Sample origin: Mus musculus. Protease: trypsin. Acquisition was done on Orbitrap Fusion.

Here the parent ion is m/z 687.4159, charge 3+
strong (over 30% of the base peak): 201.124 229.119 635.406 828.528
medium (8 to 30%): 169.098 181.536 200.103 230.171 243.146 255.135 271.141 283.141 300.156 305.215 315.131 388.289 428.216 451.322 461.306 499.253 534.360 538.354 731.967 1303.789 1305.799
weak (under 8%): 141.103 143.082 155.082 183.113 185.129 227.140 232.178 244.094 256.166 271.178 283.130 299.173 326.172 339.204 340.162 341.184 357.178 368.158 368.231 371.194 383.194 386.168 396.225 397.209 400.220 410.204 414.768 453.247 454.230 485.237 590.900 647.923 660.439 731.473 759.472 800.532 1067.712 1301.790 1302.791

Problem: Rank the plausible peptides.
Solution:
1. DLAAGAVPANLK(tmtpro)PSK(tmtpro) (99%)

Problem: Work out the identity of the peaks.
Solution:
| m/z | ion |
|---|---|
| 635.406 | y3 |
| 201.124 | a2 |
| 229.119 | b2 |
| 828.528 | PANLK(tmtpro) internal |
| 731.967 | y8^2+ |
| 305.215 | intact tag |
| 300.156 | b3 |
| 283.141 | PAN internal |
| 200.103 | AAG internal |
| 499.253 | b6 |
| 451.322 | y1 |
| 428.216 | b5 |
| 271.141 | AAGA internal |
| 534.360 | y4^2+ |
| 169.098 | PA internal |
| 538.354 | y2 |
| 141.103 | PA-CO internal |
| 400.220 | a5 |
| 371.194 | b4 |
| 396.225 | PANL internal |
| 660.439 | NLK(tmtpro) internal |
| 731.473 | ANLK(tmtpro) internal |
| 185.129 | LA internal |
| 143.082 | AA internal |
| 647.923 | y6^2+ |
| 299.173 | ANL internal |
| 1067.712 | y4 |
| 256.166 | LAA internal |
| 339.204 | AVPA internal |
| 590.900 | y5^2+ |
| 410.204 | b5-H2O |